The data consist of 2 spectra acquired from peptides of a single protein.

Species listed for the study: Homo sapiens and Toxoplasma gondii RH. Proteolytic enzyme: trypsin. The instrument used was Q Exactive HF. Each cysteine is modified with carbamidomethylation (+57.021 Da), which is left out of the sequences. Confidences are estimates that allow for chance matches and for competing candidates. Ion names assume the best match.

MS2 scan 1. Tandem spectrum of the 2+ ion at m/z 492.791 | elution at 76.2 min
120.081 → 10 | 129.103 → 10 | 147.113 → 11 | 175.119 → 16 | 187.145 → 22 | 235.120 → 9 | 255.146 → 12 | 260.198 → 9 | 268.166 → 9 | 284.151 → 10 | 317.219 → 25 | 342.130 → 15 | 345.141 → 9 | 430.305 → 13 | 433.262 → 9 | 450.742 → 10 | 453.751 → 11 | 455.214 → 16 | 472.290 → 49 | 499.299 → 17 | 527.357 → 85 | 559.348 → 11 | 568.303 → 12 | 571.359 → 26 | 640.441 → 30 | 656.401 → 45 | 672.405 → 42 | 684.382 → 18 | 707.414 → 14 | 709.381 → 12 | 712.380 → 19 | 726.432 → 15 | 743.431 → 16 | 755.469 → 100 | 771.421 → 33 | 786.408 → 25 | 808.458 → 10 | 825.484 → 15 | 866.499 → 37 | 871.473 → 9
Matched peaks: 147.113 y1 +K | 260.198 y2 +I | 317.219 y3 +G | 430.305 y4 +I | 527.357 y5 +P | 640.441 y6 +L | 755.469 y7 +D | 345.141 b3 +TQD | 129.103 y1-H2O | 866.499 y8-NH3 | 433.262 y8-H2O^2 | 268.166 PIG internal
Potential peptides:
  TQDLPIGIK	99%

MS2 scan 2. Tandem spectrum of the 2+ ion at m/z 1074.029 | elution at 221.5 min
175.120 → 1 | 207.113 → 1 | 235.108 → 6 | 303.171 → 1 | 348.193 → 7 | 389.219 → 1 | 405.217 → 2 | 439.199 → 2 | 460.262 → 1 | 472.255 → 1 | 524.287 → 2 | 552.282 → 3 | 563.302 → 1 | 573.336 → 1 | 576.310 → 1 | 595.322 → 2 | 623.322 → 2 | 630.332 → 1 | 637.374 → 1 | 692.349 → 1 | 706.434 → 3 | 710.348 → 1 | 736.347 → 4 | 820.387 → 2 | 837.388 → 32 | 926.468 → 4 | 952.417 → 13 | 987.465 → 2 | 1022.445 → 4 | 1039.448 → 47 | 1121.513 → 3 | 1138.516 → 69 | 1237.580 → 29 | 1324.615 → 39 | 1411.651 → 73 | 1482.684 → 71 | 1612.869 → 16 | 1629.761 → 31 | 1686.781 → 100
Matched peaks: 175.120 y1 +R | 576.310 y5 | 736.347 y6 +C | 837.388 y7 +T | 952.417 y8 +D | 1039.448 y9 +S | 1138.516 y10 +V | 1237.580 y11 +V | 1324.615 y12 +S | 1411.651 y13 +S | 1482.684 y14 +A | 1629.761 y15 +F | 1686.781 y16 +G | 235.108 b2 +YA | 348.193 b3 +L | 472.255 y4-NH3 | 207.113 a2 | 389.219 IGFA internal
Potential peptides:
  YALIGFASSVVSDTCSNSIR	99%

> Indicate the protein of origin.
Mitochondrial carrier domain-containing protein (BN1205_039580, B6KP76, Toxoplasma gondii).

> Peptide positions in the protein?
TQDLPIGIK (128-136), YALIGFASSVVSDTCSNSIR (226-245).

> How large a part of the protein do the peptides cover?
Covered: 29 of 310 residues = 9%.